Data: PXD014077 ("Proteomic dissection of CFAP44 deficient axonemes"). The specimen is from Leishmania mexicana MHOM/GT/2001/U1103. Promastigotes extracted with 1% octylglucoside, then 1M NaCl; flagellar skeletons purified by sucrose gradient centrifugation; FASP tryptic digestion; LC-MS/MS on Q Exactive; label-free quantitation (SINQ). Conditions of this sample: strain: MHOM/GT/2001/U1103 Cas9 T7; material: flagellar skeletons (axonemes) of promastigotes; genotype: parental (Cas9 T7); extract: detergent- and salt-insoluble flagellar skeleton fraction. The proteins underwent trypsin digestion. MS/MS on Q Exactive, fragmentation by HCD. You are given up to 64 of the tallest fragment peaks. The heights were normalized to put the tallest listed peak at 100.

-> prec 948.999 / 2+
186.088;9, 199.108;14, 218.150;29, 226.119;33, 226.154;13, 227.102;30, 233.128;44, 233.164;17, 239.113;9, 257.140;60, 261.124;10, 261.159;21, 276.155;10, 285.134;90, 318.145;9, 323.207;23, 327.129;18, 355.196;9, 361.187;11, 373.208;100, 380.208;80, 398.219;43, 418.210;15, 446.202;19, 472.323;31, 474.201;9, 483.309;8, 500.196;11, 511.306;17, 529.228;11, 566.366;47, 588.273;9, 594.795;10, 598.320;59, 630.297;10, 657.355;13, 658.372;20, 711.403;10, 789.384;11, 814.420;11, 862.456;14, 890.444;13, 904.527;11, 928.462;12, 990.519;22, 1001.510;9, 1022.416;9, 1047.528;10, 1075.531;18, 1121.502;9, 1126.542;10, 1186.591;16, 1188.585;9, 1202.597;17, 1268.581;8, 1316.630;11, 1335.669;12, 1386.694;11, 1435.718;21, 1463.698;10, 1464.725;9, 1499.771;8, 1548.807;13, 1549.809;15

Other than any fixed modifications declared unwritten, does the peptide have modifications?
None to report.

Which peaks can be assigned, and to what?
{"186.09": "AN internal", "199.11": "PE-CO internal", "226.12": "PQ internal", "227.10": "PE internal", "233.16": "FL-CO internal", "257.14": "a2", "261.16": "FL internal", "276.16": "y2", "285.13": "b2", "355.20": "y3-H2O", "373.21": "y3", "380.21": "b3-H2O", "398.22": "b3", "483.31": "a4", "511.31": "b4", "598.32": "y5", "658.37": "b5", "711.40": "y6", "1001.51": "b8", "1126.54": "y10", "1186.59": "b10", "1386.69": "y12", "1499.77": "y13"}

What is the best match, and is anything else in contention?
HFLIFIDDANLPQPEK
Assignment confidence: very high, 99%

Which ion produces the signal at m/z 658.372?
m/z: 658.372 | Ion: b5 | Description: the first 5 residues (HFLIF), charge 1+

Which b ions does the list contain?
b2, b3, b4, b5, b8 and b10.

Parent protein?
Dynein heavy chain (LMXM_28_0610, E9AZM2), residues 2235 to 2250.